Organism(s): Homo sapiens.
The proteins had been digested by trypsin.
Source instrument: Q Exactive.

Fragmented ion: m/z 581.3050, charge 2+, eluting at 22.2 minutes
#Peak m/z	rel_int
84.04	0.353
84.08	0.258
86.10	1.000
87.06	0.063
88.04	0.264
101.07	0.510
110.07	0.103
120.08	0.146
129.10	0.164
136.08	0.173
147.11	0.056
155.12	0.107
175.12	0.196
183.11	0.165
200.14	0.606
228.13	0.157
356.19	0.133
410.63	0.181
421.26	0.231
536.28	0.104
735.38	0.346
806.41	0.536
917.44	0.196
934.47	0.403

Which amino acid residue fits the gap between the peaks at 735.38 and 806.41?
Taking the difference yields 71.03, in agreement with alanine (A), residue mass 71.04.

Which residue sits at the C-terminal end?
Arginine, i.e. R.

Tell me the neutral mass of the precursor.
M = (m/z − 1.00728) × 2 = 1160.595 Da.

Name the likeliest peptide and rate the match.
NLQAAQDFVR
Est. probability: 0.99

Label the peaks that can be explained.
175.12 -> y1, 421.26 -> y3, 536.28 -> y4, 735.38 -> y6, 806.41 -> y7, 934.47 -> y8, 228.13 -> b2, 356.19 -> b3, 917.44 -> y8-17, 87.06 -> a1, 200.14 -> a2, 84.04 -> imm Q-17, 86.10 -> imm L/I, 88.04 -> imm D, 101.07 -> imm Q, 120.08 -> imm F

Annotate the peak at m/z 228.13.
The ion observed at m/z 228.13 is b2. It represents the first 2 residues (NL), charge 1+.

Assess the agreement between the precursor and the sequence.
Theory gives m/z 581.3042; the error is then +1.4 ppm.